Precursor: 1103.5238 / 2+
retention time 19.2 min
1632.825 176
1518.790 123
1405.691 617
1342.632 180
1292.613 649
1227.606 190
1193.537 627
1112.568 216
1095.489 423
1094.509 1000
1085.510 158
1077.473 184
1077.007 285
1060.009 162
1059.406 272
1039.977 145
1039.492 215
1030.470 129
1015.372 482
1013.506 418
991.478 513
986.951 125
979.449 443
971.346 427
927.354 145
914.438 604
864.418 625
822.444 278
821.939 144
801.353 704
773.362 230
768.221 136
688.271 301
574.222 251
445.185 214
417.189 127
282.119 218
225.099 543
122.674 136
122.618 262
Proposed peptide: SHGYENIIVVDDGSRDNTSK
Probability correct: 99%
Molecular formula: C91H144N28O36 | Calculated mass: 2205.0298 Da | Share of listed intensity explained: 72% | Bond coverage: 14 of 19 | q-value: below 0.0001 | Taxon: Methanococcus maripaludis | Measured neutral mass: 2205.033 Da
Annotation:
b2+	225.099
b3+	282.119
a4+	417.189
b4+	445.185
b5+	574.222
b6+	688.271
a7+	773.362
b7+	801.353
y8+	864.418
b8+	914.438
y9+	979.449
b18++	986.951
y18++	991.478
b9+	1013.506
b19++	1030.470
y19++	1060.009
prec-H2O++	1094.509
b10+	1112.568
y11+	1193.537
b11+	1227.606
y12+	1292.613
b12+	1342.632
y13+	1405.691
y14+	1518.790
y15+	1632.825

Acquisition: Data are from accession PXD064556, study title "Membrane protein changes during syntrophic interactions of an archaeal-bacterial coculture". The study's record names Nitratidesulfovibrio vulgaris str. Hildenborough and Methanococcus maripaludis S2. Sample details: treatment: monoculture; material: whole cells; medium: CCMA medium, anaerobic, 37 °C; time: stationary phase. For digestion, trypsin was used. Spectra were recorded on Orbitrap Exploris 480 using HCD fragmentation.